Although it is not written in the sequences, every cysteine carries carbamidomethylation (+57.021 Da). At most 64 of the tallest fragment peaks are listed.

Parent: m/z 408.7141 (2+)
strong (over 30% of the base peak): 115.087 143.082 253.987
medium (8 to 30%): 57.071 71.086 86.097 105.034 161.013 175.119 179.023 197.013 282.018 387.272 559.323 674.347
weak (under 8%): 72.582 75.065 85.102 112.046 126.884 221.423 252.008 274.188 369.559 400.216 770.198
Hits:
  AADGDLVR (confidence 0.99)
Modifications: none
Formula: C33H57N11O13
Matched intensity: 53%
Bonds covered: 5 of 7
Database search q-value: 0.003
Neutral mass: 815.414 Da
What each peak is: 175.119 [y1 +R], 274.188 [y2 +V], 387.272 [y3 +L], 559.323 [y5 +GD], 674.347 [y6 +D], 143.082 [b2 +AA], 115.087 [a2], 86.097 [imm(L/I)]

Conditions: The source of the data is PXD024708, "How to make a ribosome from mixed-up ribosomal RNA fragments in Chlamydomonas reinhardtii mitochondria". Species: Chlamydomonas reinhardtii. Proteins were subjected to digestion with trypsin. Recorded on Q Exactive.